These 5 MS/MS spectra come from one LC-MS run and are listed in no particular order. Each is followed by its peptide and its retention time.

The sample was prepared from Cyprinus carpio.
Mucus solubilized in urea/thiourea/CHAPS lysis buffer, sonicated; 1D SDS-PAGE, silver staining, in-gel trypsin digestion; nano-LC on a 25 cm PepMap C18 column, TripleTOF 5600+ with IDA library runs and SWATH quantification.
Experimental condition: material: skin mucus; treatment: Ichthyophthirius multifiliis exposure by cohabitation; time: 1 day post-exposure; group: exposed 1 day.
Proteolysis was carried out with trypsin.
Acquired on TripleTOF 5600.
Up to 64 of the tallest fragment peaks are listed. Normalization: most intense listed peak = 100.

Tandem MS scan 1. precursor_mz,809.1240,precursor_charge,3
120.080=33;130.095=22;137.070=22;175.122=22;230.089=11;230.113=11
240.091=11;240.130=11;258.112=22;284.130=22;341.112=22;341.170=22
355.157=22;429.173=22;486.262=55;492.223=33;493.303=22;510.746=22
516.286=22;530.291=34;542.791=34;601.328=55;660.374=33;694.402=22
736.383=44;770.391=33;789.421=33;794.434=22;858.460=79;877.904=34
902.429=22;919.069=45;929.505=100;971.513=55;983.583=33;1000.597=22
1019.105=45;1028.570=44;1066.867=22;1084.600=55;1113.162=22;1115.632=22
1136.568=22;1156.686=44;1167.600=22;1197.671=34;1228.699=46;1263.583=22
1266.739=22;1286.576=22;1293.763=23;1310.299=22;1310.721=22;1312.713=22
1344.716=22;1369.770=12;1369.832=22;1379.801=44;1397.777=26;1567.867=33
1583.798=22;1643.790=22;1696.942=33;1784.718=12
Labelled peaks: 175.12 y1; 230.11 a3; 258.11 b3; 486.26 b9++; 542.79 b10++; 919.07 y17++; 929.51 y9; 971.51 b9; 983.58 y18++; 1019.11 y19++; 1028.57 y10; 1084.60 b10; 1113.16 y21++; 1115.63 y11; 1197.67 b11; 1228.70 y12; 1397.78 b13; 1567.87 b15; 1696.94 b16
ID: [+42.0106]-ASGMAELLRLLLSVAEKAANVAR
Confidence: almost certain
Eluted at 129.5 min

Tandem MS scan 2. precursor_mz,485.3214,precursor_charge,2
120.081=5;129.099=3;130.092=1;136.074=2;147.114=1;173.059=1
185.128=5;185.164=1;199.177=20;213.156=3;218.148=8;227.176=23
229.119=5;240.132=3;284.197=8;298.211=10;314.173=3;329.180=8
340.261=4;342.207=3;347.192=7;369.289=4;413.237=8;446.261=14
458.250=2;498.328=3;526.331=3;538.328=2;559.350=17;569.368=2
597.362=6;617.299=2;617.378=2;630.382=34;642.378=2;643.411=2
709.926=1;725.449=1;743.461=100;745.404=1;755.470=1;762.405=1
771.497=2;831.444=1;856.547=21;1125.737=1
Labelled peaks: 147.11 y1; 185.13 internal-LA; 199.18 a2; 218.15 y2; 227.18 b2; 229.12 internal-VE; 284.20 internal-ALV; 298.21 internal-LLA; 329.18 y3-H2O; 340.26 b3; 347.19 y3; 413.24 internal-ALVE; 446.26 y4; 559.35 y5; 630.38 y6; 725.45 y7-H2O; 743.46 y7; 856.55 y8
ID: LLLALVEAK
Confidence: almost certain
Eluted at 60.1 min

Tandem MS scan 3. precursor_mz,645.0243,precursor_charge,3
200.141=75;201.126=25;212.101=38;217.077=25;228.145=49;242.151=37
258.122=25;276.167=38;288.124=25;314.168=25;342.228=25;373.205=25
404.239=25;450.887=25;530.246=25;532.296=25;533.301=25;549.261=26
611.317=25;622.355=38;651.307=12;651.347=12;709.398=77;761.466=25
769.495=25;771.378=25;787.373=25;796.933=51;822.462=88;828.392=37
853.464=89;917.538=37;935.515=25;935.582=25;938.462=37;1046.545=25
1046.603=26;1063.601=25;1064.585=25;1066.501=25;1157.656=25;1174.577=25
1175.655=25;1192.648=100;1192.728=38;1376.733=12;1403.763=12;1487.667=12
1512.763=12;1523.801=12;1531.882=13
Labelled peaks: 200.14 a2; 242.15 internal-QL; 276.17 y4++; 314.17 internal-EAL; 533.30 y4-H2O; 622.36 y5; 709.40 y6; 796.93 y14++; 822.46 y7; 853.46 y15++; 917.54 y8-H2O; 1046.60 y9-NH3; 1063.60 y9; 1192.65 y10
ID: NLISEALEQLLSAEFKK
Confidence: almost certain
Eluted at 113.1 min

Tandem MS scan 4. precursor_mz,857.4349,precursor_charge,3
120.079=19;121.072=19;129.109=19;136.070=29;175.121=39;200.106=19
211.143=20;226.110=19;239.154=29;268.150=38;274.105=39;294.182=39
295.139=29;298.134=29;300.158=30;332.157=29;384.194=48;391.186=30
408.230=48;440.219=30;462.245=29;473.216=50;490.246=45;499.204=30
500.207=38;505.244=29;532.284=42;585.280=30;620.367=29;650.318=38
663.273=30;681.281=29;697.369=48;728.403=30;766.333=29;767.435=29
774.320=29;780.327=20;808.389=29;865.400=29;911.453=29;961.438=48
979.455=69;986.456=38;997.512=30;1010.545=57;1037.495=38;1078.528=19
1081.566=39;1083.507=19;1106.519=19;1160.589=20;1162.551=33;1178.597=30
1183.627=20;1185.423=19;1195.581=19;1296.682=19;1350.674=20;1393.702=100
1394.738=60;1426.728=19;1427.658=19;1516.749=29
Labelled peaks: 120.08 F immonium; 294.18 y2; 408.23 y3; 532.28 y9-H2O++; 620.37 y5; 663.27 b6-H2O; 681.28 b6; 697.37 y12++; 767.44 y6; 961.44 b9-H2O; 979.46 b9; 1010.55 y8; 1078.53 b10; 1081.57 y9; 1178.60 y10-NH3; 1183.63 y21-H2O++; 1296.68 y11; 1393.70 y12
ID: EGM[+15.9949]ALYLQGVVPTNADQFVINFK
Confidence: almost certain
Eluted at 102.0 min

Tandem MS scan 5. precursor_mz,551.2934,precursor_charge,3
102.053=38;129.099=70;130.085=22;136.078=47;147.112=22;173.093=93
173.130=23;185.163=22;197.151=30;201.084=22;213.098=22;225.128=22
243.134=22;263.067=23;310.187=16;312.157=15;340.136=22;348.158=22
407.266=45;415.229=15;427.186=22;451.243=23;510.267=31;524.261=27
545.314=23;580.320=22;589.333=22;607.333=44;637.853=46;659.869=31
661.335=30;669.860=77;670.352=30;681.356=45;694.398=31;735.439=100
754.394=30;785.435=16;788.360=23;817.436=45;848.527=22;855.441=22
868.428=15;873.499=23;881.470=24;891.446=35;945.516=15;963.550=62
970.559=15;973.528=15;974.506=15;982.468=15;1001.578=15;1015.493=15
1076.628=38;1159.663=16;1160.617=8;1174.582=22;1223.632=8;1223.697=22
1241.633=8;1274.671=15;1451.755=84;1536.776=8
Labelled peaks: 102.05 E immonium; 130.09 y1-NH3; 147.11 y1; 173.09 a2; 201.08 b2; 407.27 y3; 589.33 y5-H2O; 637.85 y11-CH4SO++; 661.34 y11-NH3++; 669.86 y11++; 735.44 y6; 848.53 y7; 963.55 y8; 1076.63 y9; 1159.66 y10-CH4SO; 1451.76 y12
ID: AEIDM[+15.9949]LDIKAEFLK
Confidence: almost certain
Eluted at 63.1 min